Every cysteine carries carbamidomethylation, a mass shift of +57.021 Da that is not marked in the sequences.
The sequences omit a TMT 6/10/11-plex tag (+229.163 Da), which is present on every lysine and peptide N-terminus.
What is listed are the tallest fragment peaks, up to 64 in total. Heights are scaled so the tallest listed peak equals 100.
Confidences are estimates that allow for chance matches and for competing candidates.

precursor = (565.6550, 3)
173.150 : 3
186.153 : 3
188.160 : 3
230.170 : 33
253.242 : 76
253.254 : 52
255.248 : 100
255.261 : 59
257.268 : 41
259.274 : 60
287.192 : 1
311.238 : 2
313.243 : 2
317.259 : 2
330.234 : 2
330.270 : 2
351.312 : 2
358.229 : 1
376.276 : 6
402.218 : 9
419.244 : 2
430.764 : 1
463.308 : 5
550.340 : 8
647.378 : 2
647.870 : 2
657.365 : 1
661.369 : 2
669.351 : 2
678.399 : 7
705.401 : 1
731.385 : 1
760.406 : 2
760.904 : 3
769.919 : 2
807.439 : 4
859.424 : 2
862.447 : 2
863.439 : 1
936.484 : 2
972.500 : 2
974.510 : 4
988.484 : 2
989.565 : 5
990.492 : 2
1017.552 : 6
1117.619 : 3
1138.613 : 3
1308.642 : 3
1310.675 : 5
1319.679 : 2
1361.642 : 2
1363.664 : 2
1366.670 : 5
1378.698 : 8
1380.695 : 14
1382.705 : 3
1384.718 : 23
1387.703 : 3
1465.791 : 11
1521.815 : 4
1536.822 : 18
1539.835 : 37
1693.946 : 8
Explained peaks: y1 +K = 376.276 | y2 +S = 463.308 | y3 +S = 550.340 | y4 +Q = 678.399 | y5 +E = 807.439 | y6 +E = 936.484 | y7 2+ +K = 647.378 | b1 +G = 287.192 | b2 +D = 402.218 | b8 = 1319.679 | y4-NH3 = 661.369 | cleaved tag = 230.170
Plausible peptides:
* GDKEEQSSK, high, 90%
Modifications: only the fixed ones
Formula: C63[13C]12H126N15[15N]3O25
Monoisotopic mass: 1693.9455 Da
Share of listed intensity explained: 12%
Backbone bonds with an ion: 8 of 8
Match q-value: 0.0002
Measured neutral mass: 1693.943 Da
Stretches of unproven order: none

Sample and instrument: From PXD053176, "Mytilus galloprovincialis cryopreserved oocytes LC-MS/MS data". Taxon: Mytilus galloprovincialis. Conditions of this sample: material: oocytes; multiplexed conditions: seawater control, DMSO 1.5 M, ethylene glycol 1.5 M, each cryoprotectant with flash freezing or monitored slow freezing; fraction: 3. Cleaved with trypsin. MS used: LTQ Orbitrap Elite.